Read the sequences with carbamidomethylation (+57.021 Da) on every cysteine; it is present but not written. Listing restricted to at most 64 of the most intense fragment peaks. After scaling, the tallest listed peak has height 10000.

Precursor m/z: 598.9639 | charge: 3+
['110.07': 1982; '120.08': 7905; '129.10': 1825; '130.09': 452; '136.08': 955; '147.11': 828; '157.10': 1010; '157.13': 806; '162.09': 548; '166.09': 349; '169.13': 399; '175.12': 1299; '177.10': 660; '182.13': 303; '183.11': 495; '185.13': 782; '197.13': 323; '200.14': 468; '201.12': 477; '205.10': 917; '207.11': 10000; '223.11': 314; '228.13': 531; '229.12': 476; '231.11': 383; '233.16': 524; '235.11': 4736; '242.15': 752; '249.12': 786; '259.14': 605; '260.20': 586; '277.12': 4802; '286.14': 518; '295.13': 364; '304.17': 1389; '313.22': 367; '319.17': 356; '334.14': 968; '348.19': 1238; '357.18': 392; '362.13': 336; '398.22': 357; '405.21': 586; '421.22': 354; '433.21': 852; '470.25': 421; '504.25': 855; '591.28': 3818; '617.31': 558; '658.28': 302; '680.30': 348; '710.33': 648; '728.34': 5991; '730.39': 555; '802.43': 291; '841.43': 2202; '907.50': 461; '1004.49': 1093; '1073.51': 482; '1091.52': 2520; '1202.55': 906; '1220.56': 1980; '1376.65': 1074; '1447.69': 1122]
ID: SFLAGVESYLHSANSGR (confidence 99%)
PTMs: none; Formula: C78H119N23O26; Calculated monoisotopic mass: 1793.8697 Da; Bond coverage: 13 of 16; Order not fixed by the main ion series: S1-F2, G5-V6, S15-G16
Fragment ions: 110.07 (immonium H) | 120.08 (immonium F) | 129.10 (internal-GV-CO) | 136.08 (immonium Y) | 157.10 (internal-GV) | 157.13 (internal-LA-CO) | 175.12 (y1+) | 185.13 (internal-LA) | 201.12 (internal-VE-CO) | 207.11 (a2+) | 228.13 (internal-AGV) | 229.12 (internal-VE) | 235.11 (b2+) | 242.15 (internal-LAG) | 286.14 (internal-GVE) | 319.17 (y3+) | 348.19 (b3+) | 357.18 (internal-AGVE) | 421.22 (y8++) | 433.21 (y4+) | 504.25 (y5+) | 591.28 (y6+) | 710.33 (y7-H2O+) | 728.34 (y7+) | 841.43 (y8+) | 1004.49 (y9+) | 1073.51 (y10-H2O+) | 1091.52 (y10+) | 1202.55 (y11-H2O+) | 1220.56 (y11+) | 1376.65 (y13+) | 1447.69 (y14+)

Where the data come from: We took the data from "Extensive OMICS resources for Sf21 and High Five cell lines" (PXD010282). The study covers Spodoptera frugiperda and Trichoplusia ni. enzyme=trypsin. Where isotope peaks gave a fragment's charge, it was converted to its singly charged m/z.